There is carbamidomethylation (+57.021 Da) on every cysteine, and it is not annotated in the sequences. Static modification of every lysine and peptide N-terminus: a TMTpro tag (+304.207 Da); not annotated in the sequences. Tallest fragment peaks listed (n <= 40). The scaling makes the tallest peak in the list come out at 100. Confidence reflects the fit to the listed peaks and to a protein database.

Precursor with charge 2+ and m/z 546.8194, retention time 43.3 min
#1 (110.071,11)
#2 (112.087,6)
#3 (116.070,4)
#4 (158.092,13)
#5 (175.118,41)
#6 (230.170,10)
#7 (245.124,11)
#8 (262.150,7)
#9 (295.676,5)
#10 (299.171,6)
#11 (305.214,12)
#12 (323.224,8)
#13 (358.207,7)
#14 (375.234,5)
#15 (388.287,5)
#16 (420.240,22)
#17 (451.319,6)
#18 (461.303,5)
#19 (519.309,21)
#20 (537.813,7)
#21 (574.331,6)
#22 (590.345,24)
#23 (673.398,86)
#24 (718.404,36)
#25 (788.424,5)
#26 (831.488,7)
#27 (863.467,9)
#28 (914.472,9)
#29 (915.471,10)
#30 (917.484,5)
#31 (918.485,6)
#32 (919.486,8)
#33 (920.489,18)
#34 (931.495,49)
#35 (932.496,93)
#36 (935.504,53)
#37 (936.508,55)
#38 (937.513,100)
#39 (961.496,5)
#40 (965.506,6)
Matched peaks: 175.118 -> y1 | 262.150 -> y2 | 375.234 -> y3 | 574.331 -> y5 | 673.398 -> y6 | 420.240 -> b1 | 519.309 -> b2 | 590.345 -> b3 | 718.404 -> b4 | 831.488 -> b5 | 158.092 -> y1-17 | 245.124 -> y2-17 | 358.207 -> y3-17 | 537.813 -> parent-18^2 | 299.171 -> internal-VAQ | 112.087 -> imm R-17 | 305.214 -> intact tag
Proposed peptides:
  DVAQLSR	secure
Modifications: only the fixed ones; Calculated mass: 1091.6260 Da; Explained intensity: 40%; Cleavages seen: 6 of 6; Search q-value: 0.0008; Species: Homo sapiens; Observed mass: 1091.624 Da; Order not shown by the fragments: none

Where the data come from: Source organism: Homo sapiens. The peptides result from digestion with trypsin. Fragment spectra were generated by HCD and measured on Orbitrap Exploris 480.